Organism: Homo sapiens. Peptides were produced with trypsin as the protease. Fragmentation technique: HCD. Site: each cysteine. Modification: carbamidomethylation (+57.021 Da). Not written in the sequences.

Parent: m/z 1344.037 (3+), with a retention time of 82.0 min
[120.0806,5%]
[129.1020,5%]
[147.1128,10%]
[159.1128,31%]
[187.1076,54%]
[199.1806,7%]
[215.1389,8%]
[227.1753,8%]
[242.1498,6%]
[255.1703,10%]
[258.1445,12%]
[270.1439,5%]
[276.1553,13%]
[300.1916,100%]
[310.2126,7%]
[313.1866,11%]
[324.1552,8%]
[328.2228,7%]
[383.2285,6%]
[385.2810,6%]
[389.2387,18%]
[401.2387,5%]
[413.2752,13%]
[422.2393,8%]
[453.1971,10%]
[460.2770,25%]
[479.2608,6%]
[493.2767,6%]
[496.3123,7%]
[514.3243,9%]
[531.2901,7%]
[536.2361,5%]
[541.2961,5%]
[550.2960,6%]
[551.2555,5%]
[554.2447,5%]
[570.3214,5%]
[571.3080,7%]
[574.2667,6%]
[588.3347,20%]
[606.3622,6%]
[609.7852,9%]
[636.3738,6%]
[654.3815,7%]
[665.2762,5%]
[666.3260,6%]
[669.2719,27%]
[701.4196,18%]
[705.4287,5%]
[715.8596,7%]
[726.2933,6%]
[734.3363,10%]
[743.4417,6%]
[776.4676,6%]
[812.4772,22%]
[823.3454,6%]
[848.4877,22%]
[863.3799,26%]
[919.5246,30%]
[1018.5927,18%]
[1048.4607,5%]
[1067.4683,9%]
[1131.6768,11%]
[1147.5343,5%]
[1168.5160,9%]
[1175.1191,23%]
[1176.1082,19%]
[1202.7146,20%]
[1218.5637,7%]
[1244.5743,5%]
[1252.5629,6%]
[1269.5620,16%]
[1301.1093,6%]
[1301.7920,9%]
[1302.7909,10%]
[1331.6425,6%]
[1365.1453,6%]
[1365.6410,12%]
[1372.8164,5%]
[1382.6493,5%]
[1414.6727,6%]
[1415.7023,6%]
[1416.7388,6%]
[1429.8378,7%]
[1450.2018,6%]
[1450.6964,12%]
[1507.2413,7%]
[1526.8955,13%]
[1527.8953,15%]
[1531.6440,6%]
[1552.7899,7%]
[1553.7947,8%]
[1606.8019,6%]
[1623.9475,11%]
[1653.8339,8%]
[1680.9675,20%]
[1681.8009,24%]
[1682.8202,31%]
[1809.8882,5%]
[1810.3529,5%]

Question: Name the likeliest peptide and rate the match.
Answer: SVLITTGFPTHFNHEPPEETDGPPGAVALVAFLQALEK
Probability: 99%

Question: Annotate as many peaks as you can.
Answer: 147.11 -> y1, 276.16 -> y2, 389.24 -> y3, 460.28 -> y4, 588.33 -> y5, 701.42 -> y6, 848.49 -> y7, 919.52 -> y8, 1018.59 -> y9, 1131.68 -> y10, 1202.71 -> y11, 1301.79 -> y12, 1372.82 -> y13, 1429.84 -> y14, 1526.90 -> y15, 1623.95 -> y16, 812.48 -> y16(2+), 1680.97 -> y17, 1175.12 -> y23(2+), 187.11 -> b2, 300.19 -> b3, 413.28 -> b4, 514.32 -> b5, 1552.79 -> b14, 1301.11 -> b24(2+), 1365.15 -> b26(2+), 1414.67 -> b27(2+), 1450.20 -> b28(2+), 129.10 -> y1-H2O, 258.14 -> y2-H2O, 570.32 -> y5-H2O, 571.31 -> y5-NH3, 496.31 -> b5-H2O, 654.38 -> b7-H2O, 159.11 -> a2, 385.28 -> a4, 199.18 -> int. LI-CO, 215.14 -> int. IT, 227.18 -> int. LI, 242.15 -> int. LQ, 310.21 -> int. LIT-H2O, 313.19 -> int. LQA, 324.16 -> int. EPP, 328.22 -> int. LIT, 422.24 -> int. PPGAV, 453.20 -> int. EPPE, 493.28 -> int. PPGAVA, 536.24 -> int. HFNH, 554.24 -> int. PPEET, 669.27 -> int. PPEETD, 734.34 -> int. PTHFNH, 120.08 -> immonium F, 1302.79 -> y12 iso1, 1365.64 -> b26(2+) iso1, 1450.70 -> b28(2+) iso1, 1527.90 -> y15 iso1, 1553.79 -> b14 iso1

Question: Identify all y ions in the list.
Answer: y1, y2, y3, y4, y5, y6, y7, y8, y9, y10, y11, y12, y13, y14, y15, y16, y17 and y23.